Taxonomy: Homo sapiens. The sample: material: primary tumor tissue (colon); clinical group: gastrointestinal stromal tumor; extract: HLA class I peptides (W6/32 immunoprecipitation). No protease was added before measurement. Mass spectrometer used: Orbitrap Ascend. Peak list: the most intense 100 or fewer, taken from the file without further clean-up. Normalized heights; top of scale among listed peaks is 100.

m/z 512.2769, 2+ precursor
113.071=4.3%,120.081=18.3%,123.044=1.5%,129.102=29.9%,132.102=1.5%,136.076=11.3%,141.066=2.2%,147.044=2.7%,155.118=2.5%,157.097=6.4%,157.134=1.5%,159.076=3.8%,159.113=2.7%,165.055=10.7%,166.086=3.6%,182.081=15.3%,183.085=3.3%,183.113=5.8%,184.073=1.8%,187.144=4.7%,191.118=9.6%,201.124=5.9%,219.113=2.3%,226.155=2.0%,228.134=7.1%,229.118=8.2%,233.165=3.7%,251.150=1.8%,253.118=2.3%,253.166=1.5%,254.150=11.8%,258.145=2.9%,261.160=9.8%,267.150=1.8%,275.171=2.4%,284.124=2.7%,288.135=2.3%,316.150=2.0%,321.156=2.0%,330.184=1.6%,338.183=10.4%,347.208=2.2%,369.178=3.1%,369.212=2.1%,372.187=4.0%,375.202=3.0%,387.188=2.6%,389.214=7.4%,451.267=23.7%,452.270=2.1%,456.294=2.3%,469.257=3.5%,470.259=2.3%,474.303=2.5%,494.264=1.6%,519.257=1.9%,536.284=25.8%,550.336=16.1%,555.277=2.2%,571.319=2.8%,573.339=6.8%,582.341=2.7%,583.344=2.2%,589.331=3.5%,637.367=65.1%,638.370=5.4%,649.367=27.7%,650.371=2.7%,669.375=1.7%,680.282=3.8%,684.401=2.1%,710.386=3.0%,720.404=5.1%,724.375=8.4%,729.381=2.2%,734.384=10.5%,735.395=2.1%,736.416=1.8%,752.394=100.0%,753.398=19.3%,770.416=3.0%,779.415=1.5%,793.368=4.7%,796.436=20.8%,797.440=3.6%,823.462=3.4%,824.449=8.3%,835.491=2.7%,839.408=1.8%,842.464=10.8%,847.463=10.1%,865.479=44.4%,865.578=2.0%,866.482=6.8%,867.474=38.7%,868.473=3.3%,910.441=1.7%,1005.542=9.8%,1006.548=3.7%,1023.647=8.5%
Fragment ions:
y1 +Y 182.081
y2 +R 338.183
y3 +L 451.267
y4 +V 550.336
y5 +S 637.367
y6 +D 752.394
y7 +L 865.479
b2 +GT 159.076
b4 +LD 387.188
y2-17 321.156
y6-18 734.384
y7-18 847.463
b2-18 141.066
b3-18 254.150
b4-18 369.178
b6-18 555.277
internal LD-28 201.124
internal LD 229.118
internal LDS 316.150
internal SVLR 456.294
immonium Y 136.076
y1 isotope 183.085
y3 isotope 452.270
y5 isotope 638.370
y6 isotope 753.398
y7 isotope 866.482
Rank 1: GTLDSVLRY (secure, 99%)
Modified residues: none
Chemical formula: C45H74N12O15
Explained intensity: 48%
Bond coverage: 7 of 8
Species: Homo sapiens
Neutral mass: 1022.539 Da
Order taken from the database: G1-T2
Further peaks fit a co-eluting peptide: AFIHISTAY, charge 2, m/z 511.77; its peaks: b2 219.113, y2 253.118, b4 469.257, b5 582.341, b6 669.375, b7 770.416